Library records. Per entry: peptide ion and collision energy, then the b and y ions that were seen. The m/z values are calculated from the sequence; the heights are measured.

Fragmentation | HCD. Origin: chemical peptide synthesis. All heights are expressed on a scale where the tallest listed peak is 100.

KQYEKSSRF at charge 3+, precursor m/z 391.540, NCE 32
166.09/3 "y1"
257.16/2 "b2"
312.68/6 "y5²⁺"
322.19/2 "y2"
409.22/26 "y3"
420.22/3 "b3"
458.73/8 "y7²⁺"
496.25/100 "y4"
549.27/4 "b4"
624.35/25 "y5"
753.39/21 "y6"
916.45/7 "y7"

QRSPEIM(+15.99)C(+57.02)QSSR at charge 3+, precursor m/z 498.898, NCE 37
175.12/12 "y1"
186.60/1 "b3²⁺"
235.13/1 "b4²⁺"
262.15/8 "y2"
285.17/7 "b2"
299.65/5 "b5²⁺"
319.14/2 "y5²⁺"
349.18/33 "y3"
356.19/2 "b6²⁺"
372.20/9 "b3"
392.66/2 "y6²⁺"
429.71/1 "b7²⁺"
469.25/1 "b4"
477.24/27 "y4"
598.29/100 "b5"
637.27/67 "y5"
711.38/26 "b6"
784.31/10 "y6"
858.41/3 "b7"
897.39/1 "y7"
1026.43/1 "y8"

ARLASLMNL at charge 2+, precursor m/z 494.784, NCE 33
132.10/13 "y1"
246.14/19 "y2"
341.23/2 "b3"
377.19/2 "y3"
412.27/4 "b4"
499.30/23 "b5"
612.38/100 "b6"
743.42/62 "b7"
857.47/32 "b8"

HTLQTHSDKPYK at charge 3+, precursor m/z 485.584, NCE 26
147.11/20 "y1"
239.11/22 "b2"
359.69/19 "b6²⁺"
369.20/3 "y6²⁺"
403.20/4 "b7²⁺"
407.23/19 "y3"
437.72/5 "y7²⁺"
460.71/17 "b8²⁺"
480.26/100 "b4"
524.76/9 "b9²⁺"
535.32/14 "y4"
581.30/5 "b5"
608.82/27 "y10²⁺"
650.35/19 "y5"
654.82/30 "b11²⁺"
659.34/48 "y11²⁺"
737.38/38 "y6"
975.49/3 "y8"

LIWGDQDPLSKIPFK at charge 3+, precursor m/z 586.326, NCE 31
147.11/8 "y1"
227.18/21 "b2"
294.18/6 "y2"
360.23/1 "y6²⁺"
391.23/54 "y3"
413.25/2 "b3"
465.29/21 "y8²⁺"
470.28/2 "b4"
504.32/7 "y4"
522.81/2 "y9²⁺"
586.84/7 "y10²⁺"
632.41/4 "y5"
644.35/9 "y11²⁺"
672.86/40 "y12²⁺"
719.45/12 "y6"
765.90/100 "y13²⁺"
822.44/6 "y14²⁺"
828.39/2 "b7"
832.53/3 "y7"
929.58/33 "y8"
1044.61/7 "y9"
1172.67/2 "y10"
1253.65/1 "b11"
1287.69/1 "y11"
1344.72/3 "y12"

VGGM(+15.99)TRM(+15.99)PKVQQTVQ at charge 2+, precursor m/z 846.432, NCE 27
147.08/16 "y1"
246.14/7 "y2"
347.19/5 "y3"
361.15/3 "b4"
462.20/3 "b5"
475.25/11 "y4"
495.75/2 "b9²⁺"
545.28/3 "b10²⁺"
603.31/14 "y5"
609.31/6 "b11²⁺"
615.83/2 "y10²⁺"
618.30/11 "b6"
666.36/2 "y11²⁺"
673.34/23 "b12²⁺"
702.38/6 "y6"
723.86/37 "b13²⁺"
739.88/2 "y12²⁺"
765.34/21 "b7"
768.39/4 "y13²⁺"
773.40/100 "b14²⁺"
796.90/6 "y14²⁺"
927.53/13 "y8"
990.49/10 "b9"
1074.56/3 "y9"
1089.55/24 "b10"
1217.61/12 "b11"
1345.67/2 "b12"